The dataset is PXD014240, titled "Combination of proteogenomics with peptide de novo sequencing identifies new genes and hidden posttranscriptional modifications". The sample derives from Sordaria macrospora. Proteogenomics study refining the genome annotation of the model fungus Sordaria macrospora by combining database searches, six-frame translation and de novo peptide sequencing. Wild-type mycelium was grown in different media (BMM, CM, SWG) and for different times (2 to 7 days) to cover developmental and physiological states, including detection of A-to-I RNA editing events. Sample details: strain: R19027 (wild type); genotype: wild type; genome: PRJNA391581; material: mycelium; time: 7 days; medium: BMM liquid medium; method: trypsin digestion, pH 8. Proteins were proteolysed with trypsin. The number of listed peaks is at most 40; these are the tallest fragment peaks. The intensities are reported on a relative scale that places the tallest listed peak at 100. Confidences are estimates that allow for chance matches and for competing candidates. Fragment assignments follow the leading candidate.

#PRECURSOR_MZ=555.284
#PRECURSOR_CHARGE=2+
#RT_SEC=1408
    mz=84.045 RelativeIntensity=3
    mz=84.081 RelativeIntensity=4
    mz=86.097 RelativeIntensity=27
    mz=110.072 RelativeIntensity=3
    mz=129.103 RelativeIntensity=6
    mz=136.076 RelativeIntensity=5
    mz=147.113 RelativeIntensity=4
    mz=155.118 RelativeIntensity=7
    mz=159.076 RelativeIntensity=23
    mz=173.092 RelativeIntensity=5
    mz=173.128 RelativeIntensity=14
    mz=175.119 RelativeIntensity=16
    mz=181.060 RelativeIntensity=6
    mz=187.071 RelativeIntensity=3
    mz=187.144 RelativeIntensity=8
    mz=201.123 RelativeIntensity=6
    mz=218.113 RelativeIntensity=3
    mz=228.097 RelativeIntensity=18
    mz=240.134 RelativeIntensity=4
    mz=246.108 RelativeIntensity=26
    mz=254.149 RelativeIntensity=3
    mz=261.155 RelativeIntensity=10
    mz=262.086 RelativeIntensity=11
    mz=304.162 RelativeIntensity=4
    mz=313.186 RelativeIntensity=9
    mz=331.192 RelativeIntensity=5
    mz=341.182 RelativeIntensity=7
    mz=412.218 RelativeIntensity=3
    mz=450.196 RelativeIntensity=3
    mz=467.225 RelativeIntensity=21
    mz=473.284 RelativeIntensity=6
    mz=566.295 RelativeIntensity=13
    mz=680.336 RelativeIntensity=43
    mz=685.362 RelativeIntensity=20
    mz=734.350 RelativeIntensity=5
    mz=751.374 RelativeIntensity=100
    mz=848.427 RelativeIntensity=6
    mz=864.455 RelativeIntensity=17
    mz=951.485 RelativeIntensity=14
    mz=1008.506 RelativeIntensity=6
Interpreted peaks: 175.12 is y1 +R, 304.16 is y2 +E, 467.23 is y3 +Y, 566.30 is y4 +V, 680.34 is y5 +N, 751.37 is y6 +A, 864.46 is y7 +I, 951.49 is y8 +S, 1008.51 is y9 +G, 159.08 is b2 +TG, 246.11 is b3 +S, 450.20 is y3-NH3, 734.35 is y6-NH3, 228.10 is b3-H2O, 341.18 is b4-H2O, 412.22 is b5-H2O, 218.11 is a3, 173.13 is int SI-CO, 201.12 is int SI, 84.05 is imm E-H2O, 86.10 is imm L/I, 136.08 is imm Y
Candidate peptides:
1. TGSIANVYER, 0.99
Intensity explained: 76%
Source protein: Amidohydrolase-related domain-containing protein (SMACR_05765, A0A8S8ZPP5)
Species: Sordaria macrospora
Neutral mass: 1108.553 Da